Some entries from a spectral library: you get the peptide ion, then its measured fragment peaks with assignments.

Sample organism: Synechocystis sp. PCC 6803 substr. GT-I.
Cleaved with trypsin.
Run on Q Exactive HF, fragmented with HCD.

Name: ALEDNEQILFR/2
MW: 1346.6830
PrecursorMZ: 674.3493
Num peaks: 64
102.055 79 imm. E
141.066 21
157.134 999 a(2)
159.077 18
175.119 242 y(1)
185.129 535 b(2)
187.072 18
187.144 31
199.072 17
201.124 19
211.144 22
215.139 78 internal LE-CO
227.066 40 internal ED-H2O
243.134 60 internal LE
244.093 40 internal NE
245.077 38 internal ED
300.155 34
305.161 22 y(2)-NH3
314.171 45 b(3)
316.187 27
317.191 32
322.187 322 y(2)
341.109 51 internal EDN-H2O
358.160 29 internal LED
359.120 35 internal EDN
372.151 19 internal NEQ
429.198 28 b(4)
435.272 406 y(3)
470.152 52
487.179 22 internal DNEQ
488.159 18 internal EDNE
498.219 20
526.215 39 b(5)-NH3
548.356 222 y(4)
581.183 25
598.210 26
617.337 17
627.262 16
648.331 26
654.274 17 b(6)-H2O
655.257 44 b(6)-NH3
659.389 29 y(5)-NH3
672.284 29 b(6)
676.414 271 y(5)
711.293 20
712.280 17
761.417 18
783.316 18 b(7)-NH3
787.445 22 y(6)-H2O
800.342 18 b(7)
805.457 170 y(6)
888.491 25
889.486 28
902.477 22 y(7)-NH3
919.501 244 y(7)
947.481 32
1016.517 19 y(8)-H2O
1017.505 37 y(8)-NH3
1034.527 447 y(8)
1045.497 17
1131.581 18
1132.576 20
1145.559 91 y(9)-H2O
1163.570 506 y(9)
How sure: 99%

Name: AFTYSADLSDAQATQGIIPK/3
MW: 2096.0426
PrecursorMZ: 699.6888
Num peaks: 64
147.113 135 y(1)
155.081 119
159.077 38 internal SA
173.128 41 internal LS-CO
183.077 23
187.071 38 internal AD
191.118 401 a(2)
200.103 81 internal AQ
201.123 71 internal LS
203.066 47 internal SD
219.113 249 b(2)
226.155 112 y(2)-H2O
229.118 39 internal DL
230.114 55 internal TQ
237.124 119 internal TY-CO
244.166 999 y(2)
249.123 45 internal FT
253.085 84
265.118 57 internal TY
268.166 33
274.103 133 internal SAD
283.140 40
287.135 36 internal TQG
299.171 57 internal QGI
302.150 156 b(3)-H2O
304.215 50
316.150 44 internal DLS
320.160 187 b(3)
334.139 34
357.250 263 y(3)
387.187 40 internal SADL
400.219 56 internal TQGI
412.255 47 internal QGII
437.167 52 internal YSAD
437.218 33
465.213 51 b(4)-H2O
468.174 22
469.277 57 y(9)-H2O^2
471.257 63
520.203 22
527.355 142 y(5)
538.216 42
552.244 46 b(5)-H2O
566.328 22
605.275 38
623.282 51 b(6)-H2O
638.387 52 y(6)-NH3
655.414 87 y(6)
738.310 83 b(7)-H2O
756.323 105 b(7)
756.461 280 y(7)
827.499 369 y(8)
851.394 80 b(8)-H2O
853.359 36
869.405 38 b(8)
884.533 52
938.533 66 y(9)-NH3
955.554 141 y(9)
1026.592 48 y(10)
1053.454 82 b(10)-H2O
1071.458 41 b(10)
1131.469 58
1141.619 58 y(11)
1228.656 122 y(12)
How sure: 99%

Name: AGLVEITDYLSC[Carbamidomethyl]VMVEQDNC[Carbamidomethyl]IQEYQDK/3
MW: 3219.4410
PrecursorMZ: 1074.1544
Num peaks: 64
229.118 176 internal VE
240.098 157 internal EQ-H2O
242.150 616 b(3)
258.108 149 internal EQ
262.140 587 y(2)
313.223 214 a(4)
341.218 393 b(4)
371.193 192 internal IQE
372.188 238 y(3)-H2O
373.171 260 y(3)-NH3
390.198 489 y(3)
470.261 471 b(5)
553.262 965 y(4)
555.352 179 a(6)
583.345 364 b(6)
682.304 787 y(5)
753.360 172
792.352 190 y(6)-H2O
793.337 362 y(6)-NH3
799.420 232 b(8)
810.362 839 y(6)
815.507 150
911.561 172
923.447 445 y(7)
962.484 582 b(9)
975.548 172
976.562 227
1028.127 166
1028.386 169
1032.637 203
1044.631 157
1049.141 269
1049.393 282
1053.391 179
1053.643 209
1066.160 169
1066.395 171
1069.646 200
1069.895 226
1070.161 275
1070.405 488
1070.658 614
1070.907 999
1083.476 398 y(8)
1162.606 205 b(11)
1197.521 590 y(9)
1213.613 180
1304.620 222 b(12)-H2O
1309.730 260
1312.544 852 y(10)
1322.638 165 b(12)
1330.675 143
1380.756 149
1421.700 203 b(13)
1423.562 299
1440.607 547 y(11)
1534.613 157
1551.644 210 y(12)-H2O
1552.597 233
1553.636 156
1569.648 937 y(12)
1580.838 162
1668.717 405 y(13)
1799.759 324 y(14)
How sure: 99%

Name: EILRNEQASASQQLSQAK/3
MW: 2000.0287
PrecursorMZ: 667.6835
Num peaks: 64
147.113 54 y(1)
149.045 47
159.077 76 internal AS
167.055 48
197.129 64
209.510 653
215.139 273 a(2)
216.098 174 internal SQ
218.150 139 y(2)
221.085 48
225.043 146
239.095 135
243.134 67 b(2)
283.111 60
285.010 55
287.134 61 internal QAS
311.106 130
341.018 154
346.209 52 y(3)
355.070 331
359.028 999
369.200 143 b(6)-H2O^2
392.718 70 y(7)-H2O^2
398.139 66
429.088 274
433.240 416 y(4)
469.244 45 b(8)-NH3^2
477.754 69 b(8)^2
494.308 58 b(4)-H2O
512.265 45 b(9)-H2O^2
512.764 62
521.271 165 b(9)^2
546.324 286 y(5)
548.282 51 b(10)-NH3^2
579.466 44
604.274 197
608.351 64 b(5)-H2O
657.357 182 y(6)-NH3
674.385 363 y(6)
737.393 138 b(6)-H2O
755.403 66 b(6)
756.401 70
785.412 144 y(7)-NH3
802.440 204 y(7)
821.376 54
865.451 63 b(7)-H2O
872.445 68 y(8)-NH3
879.958 184 y(16)^2
883.460 208 b(7)
889.474 633 y(8)
926.503 48 a(8)
936.494 66 y(17)^2
937.476 437 b(8)-NH3
954.503 232 b(8)
960.509 190 y(9)
1023.525 75 b(9)-H2O
1024.505 179 b(9)-NH3
1041.523 134 b(9)
1047.541 242 y(10)
1095.556 50 b(10)-NH3
1112.565 150 b(10)
1118.575 158 y(11)
1199.600 66 b(11)
1994.026 48
How sure: 99%